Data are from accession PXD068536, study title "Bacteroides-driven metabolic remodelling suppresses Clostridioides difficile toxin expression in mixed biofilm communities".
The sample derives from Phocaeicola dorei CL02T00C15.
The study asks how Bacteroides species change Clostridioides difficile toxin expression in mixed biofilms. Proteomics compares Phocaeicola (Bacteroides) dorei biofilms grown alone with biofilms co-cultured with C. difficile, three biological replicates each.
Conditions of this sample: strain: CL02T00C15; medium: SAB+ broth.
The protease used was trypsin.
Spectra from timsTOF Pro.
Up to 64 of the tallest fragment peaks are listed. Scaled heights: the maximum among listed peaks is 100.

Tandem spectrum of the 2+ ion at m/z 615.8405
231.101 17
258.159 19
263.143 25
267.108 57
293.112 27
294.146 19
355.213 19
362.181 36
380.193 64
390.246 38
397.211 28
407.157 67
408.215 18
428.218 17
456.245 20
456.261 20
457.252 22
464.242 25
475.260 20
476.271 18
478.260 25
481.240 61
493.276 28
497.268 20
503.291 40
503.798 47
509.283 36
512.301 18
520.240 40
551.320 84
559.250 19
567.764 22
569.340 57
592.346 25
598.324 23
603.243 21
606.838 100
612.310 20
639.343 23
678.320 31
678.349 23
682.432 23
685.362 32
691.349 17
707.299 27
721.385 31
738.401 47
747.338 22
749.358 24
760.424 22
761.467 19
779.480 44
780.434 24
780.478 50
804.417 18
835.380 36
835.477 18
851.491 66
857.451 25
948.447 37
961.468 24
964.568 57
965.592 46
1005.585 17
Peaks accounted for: 397.211 y3 +YSK | 639.343 y5 +EL | 738.401 y6 +V | 851.491 y7 +I | 964.568 y8 +L | 551.320 y9^2+ +H | 267.108 b2 +EH | 380.193 b3 +L | 493.276 b4 +I | 592.346 b5 +V | 721.385 b6 +E | 362.181 b3-18 | 475.260 b4-18 | 606.838 parent-18^2+
Call: EHLIVELYSK
Chance of being right: 99%
Next best: none close
Modifications: none; Intensity explained: 32%; From protein: Small ribosomal subunit protein uS4 (rpsD, A0A076J168); Residues: 192-201; Residues whose order the peaks leave open: Y8-K10